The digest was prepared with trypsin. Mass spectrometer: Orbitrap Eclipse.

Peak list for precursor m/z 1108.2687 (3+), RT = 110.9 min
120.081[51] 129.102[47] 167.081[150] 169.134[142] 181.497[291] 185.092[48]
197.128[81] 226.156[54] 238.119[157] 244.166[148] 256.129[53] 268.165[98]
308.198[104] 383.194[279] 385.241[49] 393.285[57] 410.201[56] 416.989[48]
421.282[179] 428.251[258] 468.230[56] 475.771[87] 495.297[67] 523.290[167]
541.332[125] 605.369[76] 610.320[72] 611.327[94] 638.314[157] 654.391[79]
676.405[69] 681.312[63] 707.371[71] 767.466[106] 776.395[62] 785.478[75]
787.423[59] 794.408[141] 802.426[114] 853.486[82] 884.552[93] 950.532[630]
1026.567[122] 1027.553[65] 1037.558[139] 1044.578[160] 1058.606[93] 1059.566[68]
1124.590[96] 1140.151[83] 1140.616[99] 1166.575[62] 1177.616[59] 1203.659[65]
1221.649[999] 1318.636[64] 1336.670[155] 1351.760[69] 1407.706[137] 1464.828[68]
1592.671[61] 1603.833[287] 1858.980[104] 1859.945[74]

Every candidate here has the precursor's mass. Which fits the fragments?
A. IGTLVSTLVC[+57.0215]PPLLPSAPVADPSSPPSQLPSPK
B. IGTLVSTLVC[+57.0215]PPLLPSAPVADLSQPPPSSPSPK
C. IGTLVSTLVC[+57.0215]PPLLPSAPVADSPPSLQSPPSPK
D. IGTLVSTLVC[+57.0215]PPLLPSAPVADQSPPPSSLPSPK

Candidate A. Tally of matched b and y ions: 21 for A, 15 for B, 17 for C and 16 for D.

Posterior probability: 0.99
Annotated peaks: 129.102 = y1-H2O; 167.081 = int PS-H2O; 169.134 = int PV-CO; 185.092 = int PS; 197.128 = int PV; 226.156 = y2-H2O; 238.119 = int PSA-H2O; 244.166 = y2; 256.129 = int PSA; 268.165 = int APV; 308.198 = int PPL; 383.194 = int PVAD; 385.241 = b4; 410.201 = int PPSQ; 421.282 = int PPLL; 428.251 = y4; 468.230 = int C[+57.0215]PPL; 475.771 = y9++; 523.290 = int PPSQL; 541.332 = y5; 605.369 = int PPLLPS; 610.320 = int PSQLPS; 611.327 = y12++; 654.391 = b7-H2O; 767.466 = b8-H2O; 785.478 = b8; 802.426 = y16++; 853.486 = y8; 884.552 = b9; 950.532 = y9; 1026.567 = b10-H2O; 1037.558 = y10; 1044.578 = b10; 1124.590 = y11; 1203.659 = y12-H2O; 1221.649 = y12; 1336.670 = y13; 1351.760 = b13; 1407.706 = y14; 1464.828 = b14; 1603.833 = y16; 1858.980 = y19